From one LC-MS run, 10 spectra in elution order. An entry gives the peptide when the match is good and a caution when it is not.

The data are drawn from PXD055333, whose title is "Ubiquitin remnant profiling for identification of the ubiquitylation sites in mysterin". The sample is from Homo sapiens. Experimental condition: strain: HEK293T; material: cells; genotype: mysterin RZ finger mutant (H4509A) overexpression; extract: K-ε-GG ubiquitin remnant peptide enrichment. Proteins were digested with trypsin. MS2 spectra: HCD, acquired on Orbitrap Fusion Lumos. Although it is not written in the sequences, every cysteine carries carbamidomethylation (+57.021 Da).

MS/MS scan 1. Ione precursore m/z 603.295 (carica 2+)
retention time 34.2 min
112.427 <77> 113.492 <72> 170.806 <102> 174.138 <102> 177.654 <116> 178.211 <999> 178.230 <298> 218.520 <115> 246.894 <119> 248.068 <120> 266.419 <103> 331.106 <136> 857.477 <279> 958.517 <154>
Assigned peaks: 857.477 -> y_6; 958.517 -> y_7; 248.068 -> b_2; 331.106 -> b_3-H2O
Peptide: CSTPEEIK[GG]K - 80%; CSTPEEIKK[GG] - 5%
Source protein: Destrin (DSTN, P60981)
Location: 23-31
Organism: Homo sapiens

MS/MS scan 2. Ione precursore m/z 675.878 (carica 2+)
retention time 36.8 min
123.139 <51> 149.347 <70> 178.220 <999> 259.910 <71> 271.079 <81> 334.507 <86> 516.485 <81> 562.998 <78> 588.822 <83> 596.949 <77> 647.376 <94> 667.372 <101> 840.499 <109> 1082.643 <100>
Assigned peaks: 840.499 -> y_7; 1082.643 -> y_8; 647.376 -> y_10²⁺; 667.372 -> p-NH3²⁺
Peptide: GPNK[GG]HTLTQIK - 85%
Calculated monoisotopic mass: 1349.7415 Da
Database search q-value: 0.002
Source protein: T-complex protein 1 subunit zeta (CCT6A, P40227)
Location: 378-388
Organism: Homo sapiens
Order not fixed by the main ion series: P2-N3, H5-K11

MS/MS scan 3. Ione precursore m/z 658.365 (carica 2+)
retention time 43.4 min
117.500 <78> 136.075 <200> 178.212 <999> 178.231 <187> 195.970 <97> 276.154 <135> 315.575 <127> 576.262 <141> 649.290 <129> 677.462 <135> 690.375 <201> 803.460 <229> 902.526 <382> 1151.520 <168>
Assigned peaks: 276.154 -> y_2; 690.375 -> y_5; 803.460 -> y_6; 902.526 -> y_7
Peptide: LNADVLK[GG]TAEK - 85%
Calculated monoisotopic mass: 1314.7143 Da
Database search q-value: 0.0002
Source protein: GTPase-activating protein and VPS9 domain-containing protein 1 (GAPVD1, Q14C86)
Location: 30-40
Organism: Homo sapiens
Order not fixed by the main ion series: L1-D4, K7-A9, E10-K11

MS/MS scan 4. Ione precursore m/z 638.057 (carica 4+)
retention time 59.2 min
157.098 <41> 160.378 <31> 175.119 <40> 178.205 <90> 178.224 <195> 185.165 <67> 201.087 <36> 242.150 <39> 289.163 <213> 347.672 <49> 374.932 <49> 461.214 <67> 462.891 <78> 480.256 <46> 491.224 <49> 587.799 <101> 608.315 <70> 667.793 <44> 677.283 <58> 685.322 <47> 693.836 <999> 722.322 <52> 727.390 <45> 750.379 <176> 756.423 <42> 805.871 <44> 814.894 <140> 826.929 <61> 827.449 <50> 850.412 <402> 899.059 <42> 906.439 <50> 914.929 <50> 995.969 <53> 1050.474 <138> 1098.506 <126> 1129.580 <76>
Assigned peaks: 175.119 -> y_1; 289.163 -> y_2; 491.224 -> y_4; 677.283 -> y_6; 587.799 -> y_10²⁺; 693.836 -> y_12²⁺; 462.891 -> y_12³⁺; 750.379 -> y_13²⁺; 814.894 -> y_14²⁺; 850.412 -> y_15²⁺; 995.969 -> y_17²⁺; 157.098 -> b_2; 722.322 -> b_5; 461.214 -> b_7²⁺; 1050.474 -> b_8; 685.322 -> y_12-NH3²⁺; 201.087 -> internal-AE
Peptide: VGCK[GG]YQAEIPDRLVEGESDNR - 99%
Calculated monoisotopic mass: 2548.1976 Da
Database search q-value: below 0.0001
Source protein: Metastasis-associated protein MTA2 (MTA2, O94776)
Location: 149-169
Organism: Homo sapiens
Order not fixed by the main ion series: V1-G2, C3-K4, P10-D11, R12-E15, G16-E17, S18-D19

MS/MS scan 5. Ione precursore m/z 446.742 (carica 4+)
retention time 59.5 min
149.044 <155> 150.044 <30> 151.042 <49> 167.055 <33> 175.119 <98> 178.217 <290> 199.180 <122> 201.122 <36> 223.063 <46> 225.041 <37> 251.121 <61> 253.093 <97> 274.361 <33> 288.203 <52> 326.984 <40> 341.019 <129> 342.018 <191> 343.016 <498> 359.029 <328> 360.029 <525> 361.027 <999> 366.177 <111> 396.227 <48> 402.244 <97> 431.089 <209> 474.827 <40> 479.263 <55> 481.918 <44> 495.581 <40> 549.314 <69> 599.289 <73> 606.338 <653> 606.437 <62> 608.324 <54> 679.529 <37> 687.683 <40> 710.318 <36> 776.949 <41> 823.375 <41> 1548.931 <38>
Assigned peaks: 175.119 -> y_1; 288.203 -> y_2; 402.244 -> y_3; 549.314 -> y_4; 606.338 -> y_5; 479.263 -> b_4; 199.180 -> a_2; 366.177 -> internal-IDH
Peptide: LIDHLENTK[GG]GFNLR - 90%
Calculated monoisotopic mass: 1782.9377 Da
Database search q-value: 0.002
Source protein: Probable ATP-dependent RNA helicase DDX47 (DDX47, Q9H0S4)
Location: 153-166
Organism: Homo sapiens
Order not fixed by the main ion series: L1-H4, L5-K9

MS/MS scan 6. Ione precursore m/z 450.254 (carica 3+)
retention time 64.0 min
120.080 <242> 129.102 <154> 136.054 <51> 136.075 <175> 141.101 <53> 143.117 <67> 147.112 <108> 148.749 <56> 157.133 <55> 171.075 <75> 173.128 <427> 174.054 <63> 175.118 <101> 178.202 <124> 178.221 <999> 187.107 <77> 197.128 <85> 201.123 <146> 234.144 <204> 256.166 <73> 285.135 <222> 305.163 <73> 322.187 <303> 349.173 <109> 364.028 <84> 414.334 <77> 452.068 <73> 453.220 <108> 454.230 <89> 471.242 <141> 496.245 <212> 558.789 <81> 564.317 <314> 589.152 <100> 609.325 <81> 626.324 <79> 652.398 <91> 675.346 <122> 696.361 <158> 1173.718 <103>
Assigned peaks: 147.112 -> y_1; 234.144 -> y_2; 349.173 -> y_3; 496.245 -> y_4; 609.325 -> y_5; 305.163 -> y_5²⁺; 696.361 -> y_6; 201.123 -> b_2; 129.102 -> y_1-H2O; 173.128 -> a_2; 120.080 -> immonium F
Peptide: TVK[GG]PLSLFDSK - 99%
Calculated monoisotopic mass: 1347.7398 Da
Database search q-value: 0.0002
Source protein: Rab3 GTPase-activating protein non-catalytic subunit (RAB3GAP2, Q9H2M9)
Location: 1175-1185
Organism: Homo sapiens
Order not fixed by the main ion series: T1-V2, K3-L5

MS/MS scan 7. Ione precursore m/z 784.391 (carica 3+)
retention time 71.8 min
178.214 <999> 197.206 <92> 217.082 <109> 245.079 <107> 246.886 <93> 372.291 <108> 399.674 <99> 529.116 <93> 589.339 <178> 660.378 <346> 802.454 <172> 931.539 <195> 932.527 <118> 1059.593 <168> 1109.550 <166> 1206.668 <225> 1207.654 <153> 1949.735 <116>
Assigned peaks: 589.339 -> y_4; 660.378 -> y_5; 931.539 -> y_8; 1059.593 -> y_9; 1206.668 -> y_10; 245.079 -> b_2; 1109.550 -> y_20-H2O²⁺; 217.082 -> a_2
Peptide: DETGNNSVQTVFQGTLAATK[GG]R - 90%
Calculated monoisotopic mass: 2350.1513 Da
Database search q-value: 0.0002
Source protein: E3 ubiquitin-protein ligase RNF213 (RNF213, Q63HN8)
Location: 892-912
Organism: Homo sapiens
Order not fixed by the main ion series: D1-E2, T3-V11, G14-L16, A18-R21

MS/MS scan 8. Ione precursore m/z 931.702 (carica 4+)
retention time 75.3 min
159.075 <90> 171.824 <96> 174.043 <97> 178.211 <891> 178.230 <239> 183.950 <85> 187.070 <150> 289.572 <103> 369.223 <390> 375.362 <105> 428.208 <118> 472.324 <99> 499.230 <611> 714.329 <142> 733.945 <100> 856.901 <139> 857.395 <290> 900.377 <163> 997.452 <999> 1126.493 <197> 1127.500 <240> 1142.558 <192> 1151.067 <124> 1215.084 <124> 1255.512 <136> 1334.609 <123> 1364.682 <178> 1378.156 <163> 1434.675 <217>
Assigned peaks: 369.223 -> y_3; 714.329 -> y_6; 997.452 -> y_9; 499.230 -> y_9²⁺; 1126.493 -> y_10; 1255.512 -> y_11; 856.901 -> y_16²⁺; 187.070 -> b_2; 428.208 -> b_5; 159.075 -> a_2; 1127.500 -> y_10+i
Peptide: GELGAGTASILSCRPLK[GG]GEPGVGFEEPGENCAPPR - 60%

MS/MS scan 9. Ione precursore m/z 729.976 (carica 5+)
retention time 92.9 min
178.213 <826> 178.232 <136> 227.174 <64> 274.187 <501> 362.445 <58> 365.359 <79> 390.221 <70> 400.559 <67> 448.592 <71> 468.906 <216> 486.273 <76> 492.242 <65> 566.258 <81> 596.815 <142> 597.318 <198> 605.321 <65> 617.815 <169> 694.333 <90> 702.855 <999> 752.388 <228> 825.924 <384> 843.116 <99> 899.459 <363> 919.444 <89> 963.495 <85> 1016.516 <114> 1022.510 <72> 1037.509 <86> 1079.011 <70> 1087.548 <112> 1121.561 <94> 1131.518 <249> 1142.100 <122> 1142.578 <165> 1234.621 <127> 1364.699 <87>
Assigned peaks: 274.187 -> y_2; 486.273 -> y_4; 390.221 -> y_6²⁺; 596.815 -> y_10²⁺; 702.855 -> y_12²⁺; 468.906 -> y_12³⁺; 752.388 -> y_13²⁺; 825.924 -> y_14²⁺; 899.459 -> y_15²⁺; 963.495 -> y_16²⁺; 1142.100 -> y_19²⁺; 492.242 -> b_4; 605.321 -> b_5; 1121.561 -> b_10; 694.333 -> y_12-NH3²⁺; 597.318 -> y_10²⁺+i
Peptide: LSQYLDSSQVK[GG]PLFQFFVPDALNDRHPDVR - 90%
Calculated monoisotopic mass: 3644.8376 Da
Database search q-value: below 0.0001
Source protein: Stalled ribosome sensor GCN1 (GCN1, Q92616)
Location: 1244-1273
Organism: Homo sapiens
Order not fixed by the main ion series: L1-Y4, D6-V10, P12-F14, P19-D20, A21-D24, R25-H26, P27-D28, V29-R30

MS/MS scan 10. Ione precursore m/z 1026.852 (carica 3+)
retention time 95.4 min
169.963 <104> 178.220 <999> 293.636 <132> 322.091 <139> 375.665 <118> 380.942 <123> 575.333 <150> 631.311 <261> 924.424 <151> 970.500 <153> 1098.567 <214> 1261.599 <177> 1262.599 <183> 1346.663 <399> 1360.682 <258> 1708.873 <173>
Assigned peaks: 575.333 -> y_3; 1346.663 -> y_10; 970.500 -> b_9; 1098.567 -> b_10; 1261.599 -> b_11; 631.311 -> b_11²⁺; 1360.682 -> b_12; 1262.599 -> b_11+i
Peptide: RAEISNAIDQYVTGTIGEDEDLIK[GG]WK - 55%